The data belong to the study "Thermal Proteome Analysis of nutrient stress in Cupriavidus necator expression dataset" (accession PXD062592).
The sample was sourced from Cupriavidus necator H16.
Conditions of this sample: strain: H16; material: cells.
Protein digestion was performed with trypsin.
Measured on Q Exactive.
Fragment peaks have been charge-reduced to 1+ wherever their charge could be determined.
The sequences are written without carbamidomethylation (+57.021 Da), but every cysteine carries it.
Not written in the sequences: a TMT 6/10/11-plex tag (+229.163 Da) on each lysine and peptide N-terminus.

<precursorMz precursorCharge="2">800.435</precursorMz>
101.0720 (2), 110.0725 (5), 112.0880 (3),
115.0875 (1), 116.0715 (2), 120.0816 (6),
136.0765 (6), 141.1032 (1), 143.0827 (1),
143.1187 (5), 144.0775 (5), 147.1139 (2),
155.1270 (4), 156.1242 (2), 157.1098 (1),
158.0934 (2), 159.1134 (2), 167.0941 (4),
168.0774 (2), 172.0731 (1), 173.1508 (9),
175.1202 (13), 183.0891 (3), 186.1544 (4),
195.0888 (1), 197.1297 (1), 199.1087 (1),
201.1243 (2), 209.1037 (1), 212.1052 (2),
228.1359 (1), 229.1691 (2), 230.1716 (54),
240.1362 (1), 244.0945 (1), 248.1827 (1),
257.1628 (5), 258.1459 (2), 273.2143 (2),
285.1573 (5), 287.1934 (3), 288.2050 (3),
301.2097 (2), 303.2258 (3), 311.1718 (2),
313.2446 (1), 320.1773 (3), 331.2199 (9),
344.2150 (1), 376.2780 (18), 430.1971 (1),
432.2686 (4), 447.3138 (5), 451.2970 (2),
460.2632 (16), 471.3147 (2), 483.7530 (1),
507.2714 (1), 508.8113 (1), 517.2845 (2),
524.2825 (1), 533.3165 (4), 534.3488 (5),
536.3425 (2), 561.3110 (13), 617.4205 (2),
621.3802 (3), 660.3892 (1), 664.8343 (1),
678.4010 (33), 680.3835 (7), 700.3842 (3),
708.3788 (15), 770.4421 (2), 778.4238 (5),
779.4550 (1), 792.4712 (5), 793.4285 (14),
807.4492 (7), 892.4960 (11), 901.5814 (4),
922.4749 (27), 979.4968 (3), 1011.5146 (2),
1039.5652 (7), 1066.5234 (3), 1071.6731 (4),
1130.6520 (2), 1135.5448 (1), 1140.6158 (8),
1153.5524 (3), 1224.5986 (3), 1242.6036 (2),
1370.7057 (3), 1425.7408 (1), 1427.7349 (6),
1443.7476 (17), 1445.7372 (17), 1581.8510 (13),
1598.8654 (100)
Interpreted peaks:
m/z 230.17: cleaved tag
m/z 678.40: y5
m/z 922.47: b6
m/z 376.28: y1
m/z 460.26: b2
m/z 708.38: b4
m/z 793.43: y6
m/z 561.31: b3
m/z 892.50: y7
m/z 331.22: b1
m/z 1140.62: y9
m/z 1039.57: y8
m/z 680.38: a4
m/z 807.45: b5
m/z 120.08: Imm-F
m/z 447.31: y2
m/z 534.35: y3
m/z 432.27: a2
m/z 533.32: a3
m/z 303.23: a1
m/z 979.50: b7
m/z 1153.55: b9
m/z 1224.60: b10
m/z 1066.52: b8
m/z 621.38: y4
m/z 779.46: a5
m/z 1135.54: b9-H2O
m/z 660.39: y5-H2O
Candidate: TETFVDGSSAK (very high, 99%)
Modifications: only the fixed ones
Molecular formula: C64[13C]8H116N14[15N]2O24
Intensity explained: 47%
Bond coverage: 10 of 10
Source protein: cytochrome-c oxidase (coxM, Q0JZI0)
Stretches of unproven order: none